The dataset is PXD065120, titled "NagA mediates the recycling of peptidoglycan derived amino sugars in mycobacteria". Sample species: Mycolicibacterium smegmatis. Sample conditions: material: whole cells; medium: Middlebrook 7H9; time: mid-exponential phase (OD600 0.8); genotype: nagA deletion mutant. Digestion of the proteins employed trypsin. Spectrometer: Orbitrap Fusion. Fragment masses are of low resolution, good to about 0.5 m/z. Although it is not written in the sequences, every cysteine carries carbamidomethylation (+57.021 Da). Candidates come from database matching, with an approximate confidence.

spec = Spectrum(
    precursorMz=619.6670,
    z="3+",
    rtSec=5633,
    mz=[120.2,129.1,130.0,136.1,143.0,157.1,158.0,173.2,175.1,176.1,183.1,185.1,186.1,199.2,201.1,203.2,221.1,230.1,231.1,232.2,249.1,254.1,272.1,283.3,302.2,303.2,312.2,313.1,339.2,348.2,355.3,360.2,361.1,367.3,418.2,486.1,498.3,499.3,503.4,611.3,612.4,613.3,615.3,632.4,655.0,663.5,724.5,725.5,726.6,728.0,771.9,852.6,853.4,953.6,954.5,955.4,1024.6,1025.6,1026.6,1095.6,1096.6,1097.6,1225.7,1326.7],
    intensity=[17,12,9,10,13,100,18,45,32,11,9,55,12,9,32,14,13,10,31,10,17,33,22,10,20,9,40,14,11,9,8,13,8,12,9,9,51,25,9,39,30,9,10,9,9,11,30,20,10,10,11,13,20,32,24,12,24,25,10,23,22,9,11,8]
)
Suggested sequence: ALSLFTEAATQLIGEHR
Reliability: high, 99%
Modified residues: none
Molecular formula: C82H133N23O26
Monoisotopic mass: 1855.9792 Da
Explained intensity: 48%
Backbone bonds with an ion: 13 of 16
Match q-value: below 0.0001
Protein match: Alpha-keto-acid decarboxylase (kdc, A0R480)
Species: Mycolicibacterium smegmatis
Annotation: imm(F) 120.2; a2 or y1-H2O 157.1; y1 175.1; b2 185.1; y3 2+ 221.1; b3-H2O 254.1; b3 272.1; y2 312.2; b4-H2O 367.3; y4 498.3; b10 2+ 503.4; y5 611.3; y12 2+ 663.5; y6 724.5; y13-H2O 2+ 728.0; y7 852.6; y8 953.6; y8 isotope 954.5; y9 1024.6; y10 1095.6